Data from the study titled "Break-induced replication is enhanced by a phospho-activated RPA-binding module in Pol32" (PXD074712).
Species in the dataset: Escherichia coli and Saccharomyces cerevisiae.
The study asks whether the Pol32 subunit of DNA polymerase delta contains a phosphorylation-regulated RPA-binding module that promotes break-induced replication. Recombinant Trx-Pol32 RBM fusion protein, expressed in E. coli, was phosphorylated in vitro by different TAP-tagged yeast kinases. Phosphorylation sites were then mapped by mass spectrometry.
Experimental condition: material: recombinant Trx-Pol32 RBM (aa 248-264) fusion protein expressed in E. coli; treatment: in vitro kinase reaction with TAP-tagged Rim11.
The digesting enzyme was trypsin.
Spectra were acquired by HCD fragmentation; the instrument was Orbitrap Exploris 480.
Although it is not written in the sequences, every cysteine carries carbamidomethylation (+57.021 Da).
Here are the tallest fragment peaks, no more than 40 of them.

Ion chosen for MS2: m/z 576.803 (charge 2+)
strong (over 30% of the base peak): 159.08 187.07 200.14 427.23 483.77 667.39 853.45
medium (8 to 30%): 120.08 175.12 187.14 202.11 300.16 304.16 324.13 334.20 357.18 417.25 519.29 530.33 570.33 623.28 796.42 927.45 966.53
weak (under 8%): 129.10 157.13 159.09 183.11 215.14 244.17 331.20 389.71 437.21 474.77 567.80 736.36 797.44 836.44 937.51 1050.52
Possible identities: {"DALGEHILER": "confident, 99%"}
Mods: none; Bonds covered: 9 of 9; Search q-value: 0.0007; Protein's organism: Escherichia coli; Precursor neutral mass: 1151.591 Da
Identified fragments:
a2 159.08
y1 175.12
b2 187.07
b3 300.16
y2 304.16
int(GEH) 324.13
y5^2 334.20
b4 357.18
y6-18^2 389.71
y3 417.25
y7^2 427.23
int(LGEH) 437.21
y8-18^2 474.77
y8^2 483.77
y9^2 519.29
y4 530.33
precursor-18^2 567.80
b6 623.28
y5 667.39
b7 736.36
y6 796.42
y7 853.45